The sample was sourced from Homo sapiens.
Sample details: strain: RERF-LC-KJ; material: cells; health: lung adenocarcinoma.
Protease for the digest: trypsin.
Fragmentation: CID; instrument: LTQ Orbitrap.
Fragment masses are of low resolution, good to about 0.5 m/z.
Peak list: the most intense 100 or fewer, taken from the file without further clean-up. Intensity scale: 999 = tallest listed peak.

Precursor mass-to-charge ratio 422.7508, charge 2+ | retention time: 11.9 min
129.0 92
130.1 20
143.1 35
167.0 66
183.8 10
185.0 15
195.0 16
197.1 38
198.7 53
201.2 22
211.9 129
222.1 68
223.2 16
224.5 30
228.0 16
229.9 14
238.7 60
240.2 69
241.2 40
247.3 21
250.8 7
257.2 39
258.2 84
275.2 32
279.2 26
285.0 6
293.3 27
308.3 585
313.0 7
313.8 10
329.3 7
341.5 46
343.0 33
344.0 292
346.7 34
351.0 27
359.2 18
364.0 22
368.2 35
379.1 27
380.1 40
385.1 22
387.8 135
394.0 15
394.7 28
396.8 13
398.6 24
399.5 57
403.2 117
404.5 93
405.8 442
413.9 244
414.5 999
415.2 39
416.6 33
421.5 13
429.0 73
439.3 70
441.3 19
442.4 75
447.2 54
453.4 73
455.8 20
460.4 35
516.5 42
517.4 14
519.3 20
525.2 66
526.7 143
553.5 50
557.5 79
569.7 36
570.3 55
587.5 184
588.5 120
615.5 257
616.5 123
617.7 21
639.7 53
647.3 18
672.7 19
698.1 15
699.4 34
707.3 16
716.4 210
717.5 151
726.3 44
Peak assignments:
y(2) +QK: 275.2
y(3) +Q: 403.2
y(5) +AL: 587.5
y(6) +E: 716.4
b(2) +KE: 258.2
b(4) +AL: 442.4
y(2)-H2O: 257.2
y(6)-NH3: 699.4
b(2)-H2O: 240.2
precursor-H2O++: 413.9
Proposed sequence: KEALQQK
Estimated confidence: 0.95
Modifications: none | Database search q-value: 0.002 | Protein: U6 snRNA-associated Sm-like protein LSm2 (LSM2, Q9Y333) | Species: Homo sapiens | Order taken from the database: A3-L4, Q6-K7